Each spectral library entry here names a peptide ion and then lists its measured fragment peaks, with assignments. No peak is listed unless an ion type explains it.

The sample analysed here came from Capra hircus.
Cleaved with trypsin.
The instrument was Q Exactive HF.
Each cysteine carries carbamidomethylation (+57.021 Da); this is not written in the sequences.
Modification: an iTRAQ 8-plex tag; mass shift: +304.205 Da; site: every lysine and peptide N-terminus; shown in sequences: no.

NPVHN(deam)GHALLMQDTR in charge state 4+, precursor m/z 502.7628
> 101.072 (5) immonium Q
> 104.053 (11) immonium M
> 110.071 (100) immonium H
> 158.093 (8) y1-NH3
> 175.119 (20) y1
> 225.100 (4) internal HN(deam)-CO
> 253.095 (10) internal HN(deam)
> 259.141 (4) y2-NH3
> 266.125 (6) internal GHA
> 276.167 (61) y2
> 305.209 (12) intact tag
> 310.114 (7) internal HN(deam)G
> 354.519 (10) b7^3+
> 374.172 (4) y3-NH3
> 391.195 (4) y3
> 419.250 (71) b1
> 434.234 (7) b5^2+
> 447.173 (4) internal HN(deam)GH
> 462.742 (11) b6^2+
> 516.304 (5) b2
> 519.250 (8) y4
> 531.273 (25) b7^2+
> 566.792 (15) b8^2+
> 615.372 (8) b3
> 650.294 (19) y5
> 752.431 (5) b4
> 763.378 (17) y6
> 867.458 (5) b5
> 876.449 (5) y7
> 924.486 (6) b6
> 947.497 (7) y8
Match confidence: confident